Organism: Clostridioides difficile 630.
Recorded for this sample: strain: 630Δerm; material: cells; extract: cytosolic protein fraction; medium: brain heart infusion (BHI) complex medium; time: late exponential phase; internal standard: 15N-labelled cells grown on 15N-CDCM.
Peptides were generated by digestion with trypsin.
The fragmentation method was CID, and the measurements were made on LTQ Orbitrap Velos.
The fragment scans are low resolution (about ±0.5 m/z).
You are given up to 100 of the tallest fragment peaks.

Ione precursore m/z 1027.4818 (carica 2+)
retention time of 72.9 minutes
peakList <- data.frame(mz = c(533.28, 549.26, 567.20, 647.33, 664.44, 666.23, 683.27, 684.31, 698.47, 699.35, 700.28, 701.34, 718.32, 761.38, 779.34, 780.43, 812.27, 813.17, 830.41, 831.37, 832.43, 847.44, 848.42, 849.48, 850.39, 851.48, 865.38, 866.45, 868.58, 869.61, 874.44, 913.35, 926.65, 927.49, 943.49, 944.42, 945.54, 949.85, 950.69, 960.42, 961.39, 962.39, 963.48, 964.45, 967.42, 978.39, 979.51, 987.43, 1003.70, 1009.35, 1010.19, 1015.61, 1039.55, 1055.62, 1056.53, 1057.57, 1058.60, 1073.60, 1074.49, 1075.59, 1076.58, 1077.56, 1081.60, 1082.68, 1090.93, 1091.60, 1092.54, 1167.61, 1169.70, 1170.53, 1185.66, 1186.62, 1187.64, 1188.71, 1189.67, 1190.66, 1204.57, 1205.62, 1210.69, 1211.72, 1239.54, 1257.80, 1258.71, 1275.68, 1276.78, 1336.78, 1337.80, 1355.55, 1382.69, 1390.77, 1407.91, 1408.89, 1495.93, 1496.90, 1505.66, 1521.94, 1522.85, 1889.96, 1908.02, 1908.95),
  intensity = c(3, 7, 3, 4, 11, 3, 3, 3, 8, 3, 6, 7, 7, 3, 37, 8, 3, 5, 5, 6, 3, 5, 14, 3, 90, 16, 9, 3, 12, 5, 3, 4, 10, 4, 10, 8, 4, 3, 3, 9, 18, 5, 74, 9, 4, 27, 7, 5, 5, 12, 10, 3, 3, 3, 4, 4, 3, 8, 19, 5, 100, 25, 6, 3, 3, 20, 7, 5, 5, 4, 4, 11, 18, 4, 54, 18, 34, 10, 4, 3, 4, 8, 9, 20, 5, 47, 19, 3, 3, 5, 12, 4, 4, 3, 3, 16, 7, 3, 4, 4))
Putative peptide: SDSNENAFILLADDSDSIK - confident, 99%
Modified residues: none; Elemental formula: C86H136N22O36; Calculated monoisotopic mass: 2052.9488 Da; Precursor error: +0.1 ppm; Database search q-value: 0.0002; Protein: Tryptophan--tRNA ligase (trpS, Q182U4); Protein positions: 200-218; Protein's organism: Clostridioides difficile; Order taken from the database: S1-D2, S3-E5, S15-I18
Peak identities: 533.28 [b_5] | 549.26 [y_5] | 664.44 [y_6] | 700.28 [b_7-H2O] | 701.34 [b_7-NH3] | 718.32 [b_7] | 779.34 [y_7] | 780.43 [y_7 iso1] | 847.44 [b_8-H2O] | 848.42 [b_8-NH3] | 849.48 [b_8-NH3 iso1] | 850.39 [y_8] | 851.48 [y_8 iso1] | 865.38 [b_8] | 866.45 [b_8 iso1] | 926.65 [y_17++] | 960.42 [b_9-H2O] | 961.39 [b_9-NH3] | 962.39 [b_9-NH3 iso1] | 963.48 [y_9] | 964.45 [y_9 iso1] | 978.39 [b_9] | 979.51 [b_9 iso1] | 1073.60 [b_10-H2O] | 1074.49 [b_10-NH3] | 1075.59 [b_10-NH3 iso1] | 1076.58 [y_10] | 1077.56 [y_10 iso1] | 1091.60 [b_10] | 1092.54 [b_10 iso1] | 1186.62 [b_11-H2O] | 1187.64 [b_11-NH3] | 1188.71 [b_11-NH3 iso1] | 1189.67 [y_11] | 1190.66 [y_11 iso1] | 1204.57 [b_11] | 1205.62 [b_11 iso1] | 1258.71 [b_12-NH3] | 1275.68 [b_12] | 1276.78 [b_12 iso1] | 1336.78 [y_12] | 1337.80 [y_12 iso1] | 1407.91 [y_13] | 1408.89 [y_13 iso1] | 1505.66 [b_14] | 1521.94 [y_14] | 1522.85 [y_14 iso1] | 1889.96 [b_18-H2O] | 1908.02 [b_18] | 1908.95 [b_18 iso1]